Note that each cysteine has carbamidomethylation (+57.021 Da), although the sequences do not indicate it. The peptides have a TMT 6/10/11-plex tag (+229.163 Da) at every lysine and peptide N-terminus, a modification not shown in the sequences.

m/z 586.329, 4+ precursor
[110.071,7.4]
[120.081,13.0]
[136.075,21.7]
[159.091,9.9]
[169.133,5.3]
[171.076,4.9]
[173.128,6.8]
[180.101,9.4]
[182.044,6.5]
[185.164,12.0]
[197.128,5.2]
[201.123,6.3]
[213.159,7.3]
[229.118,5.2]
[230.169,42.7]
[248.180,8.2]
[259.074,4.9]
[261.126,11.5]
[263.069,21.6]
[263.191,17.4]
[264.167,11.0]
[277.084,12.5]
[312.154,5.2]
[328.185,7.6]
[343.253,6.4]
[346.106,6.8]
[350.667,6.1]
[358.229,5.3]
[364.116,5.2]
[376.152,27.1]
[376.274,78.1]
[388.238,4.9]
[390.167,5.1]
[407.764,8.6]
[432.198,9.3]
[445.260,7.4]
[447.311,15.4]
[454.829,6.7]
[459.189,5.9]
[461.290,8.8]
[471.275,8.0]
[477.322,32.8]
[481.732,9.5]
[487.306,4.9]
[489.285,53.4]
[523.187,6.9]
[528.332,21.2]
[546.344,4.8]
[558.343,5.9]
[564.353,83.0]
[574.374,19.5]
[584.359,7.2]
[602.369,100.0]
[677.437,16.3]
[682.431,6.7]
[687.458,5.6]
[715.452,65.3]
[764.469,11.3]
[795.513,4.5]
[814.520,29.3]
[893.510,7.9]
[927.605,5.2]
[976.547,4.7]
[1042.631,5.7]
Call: TGTIIVIDM[+15.9949]LM[+15.9949]ESISTK
Posterior probability: 99%
PTMs: oxidation on M9 and oxidation on M11; Molecular formula: C96[13C]8H182N20[15N]2O33S2; Calculated monoisotopic mass: 2341.2890 Da; Explained intensity: 75%; Backbone bonds with an ion: 13 of 16; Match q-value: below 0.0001; Protein match: Tyrosine-protein phosphatase non-receptor type 6 (Ptpn6, P29351); Location: 460-476; Observed mass: 2341.287 Da
Ion assignments:
* 376.274 = y1
* 477.322 = y2
* 564.353 = y3
* 677.437 = y4
* 764.469 = y5
* 893.510 = y6
* 388.238 = b2
* 489.285 = b3
* 602.369 = b4
* 715.452 = b5
* 814.520 = b6
* 927.605 = b7
* 1042.631 = b8
* 546.344 = y3-H2O
* 976.547 = y7-CH4SO
* 471.275 = b3-H2O
* 584.359 = b4-H2O
* 461.290 = a3
* 574.374 = a4
* 687.458 = a5
* 173.128 = internal-SI-CO
* 185.164 = internal-IV-CO
* 201.123 = internal-SI
* 213.159 = internal-IV
* 229.118 = internal-ID
* 259.074 = internal-M[+15.9949]E-H2O
* 261.126 = internal-M[+15.9949]L
* 263.069 = internal-DM[+15.9949]
* 277.084 = internal-M[+15.9949]E
* 328.185 = internal-VID
* 346.106 = internal-M[+15.9949]ES-H2O
* 364.116 = internal-M[+15.9949]ES
* 376.152 = internal-IDM[+15.9949]
* 390.167 = internal-LM[+15.9949]E
* 523.187 = internal-DM[+15.9949]LM[+15.9949]
* 230.169 = whole tag

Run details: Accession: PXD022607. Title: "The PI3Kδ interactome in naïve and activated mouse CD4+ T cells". Sample from Mus musculus. Sample details: material: CD4+ T cell blasts; extract: streptavidin affinity purification; mixed: p110δ-AviTag vs control pull-down, unstimulated vs TCR-stimulated. Proteolytic enzyme: trypsin. The mass spectrometer used was Q Exactive Plus, with HCD as the fragmentation method.